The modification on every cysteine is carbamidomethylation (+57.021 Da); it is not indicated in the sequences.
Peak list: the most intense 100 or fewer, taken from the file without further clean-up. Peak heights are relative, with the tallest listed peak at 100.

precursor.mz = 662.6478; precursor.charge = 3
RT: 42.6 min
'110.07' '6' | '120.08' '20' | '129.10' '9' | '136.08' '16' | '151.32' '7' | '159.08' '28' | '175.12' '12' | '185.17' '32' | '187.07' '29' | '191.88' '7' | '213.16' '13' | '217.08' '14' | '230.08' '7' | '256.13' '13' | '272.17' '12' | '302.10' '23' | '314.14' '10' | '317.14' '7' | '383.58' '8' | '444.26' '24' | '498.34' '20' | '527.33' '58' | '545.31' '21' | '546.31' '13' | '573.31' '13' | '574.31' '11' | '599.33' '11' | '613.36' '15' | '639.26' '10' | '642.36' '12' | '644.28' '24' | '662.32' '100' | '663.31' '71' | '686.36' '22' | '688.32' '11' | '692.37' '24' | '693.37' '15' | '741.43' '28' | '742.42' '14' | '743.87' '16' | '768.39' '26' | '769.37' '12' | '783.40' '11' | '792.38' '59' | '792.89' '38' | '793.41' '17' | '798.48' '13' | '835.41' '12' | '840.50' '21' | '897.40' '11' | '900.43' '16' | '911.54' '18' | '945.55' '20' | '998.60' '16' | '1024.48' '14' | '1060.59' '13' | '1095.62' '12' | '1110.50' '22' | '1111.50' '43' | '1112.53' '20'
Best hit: DADTPDSSHDFGKDIIPR, near certain
Elemental formula: C84H128N24O32; Precursor error: +4.5 ppm; Matched intensity: 32%; Cleavages seen: 13 of 17; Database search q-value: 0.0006; Stretches of unproven order: D1-A2, G12-K13
Peak annotations: 110.07 immonium H; 120.08 immonium F; 159.08 a2; 175.12 y1; 187.07 b2; 272.17 y2; 302.10 b3; 498.34 y4; 599.33 y10^2; 613.36 y5; 686.36 y12^2; 743.87 y13^2; 783.40 y14-18^2; 792.38 y14^2; 792.89 y14^2 isotope; 798.48 y7; 897.40 b17-18^2; 900.43 y16^2; 945.55 y8; 1060.59 y9

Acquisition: The proteins were cleaved with trypsin. Which instrument? LTQ Orbitrap.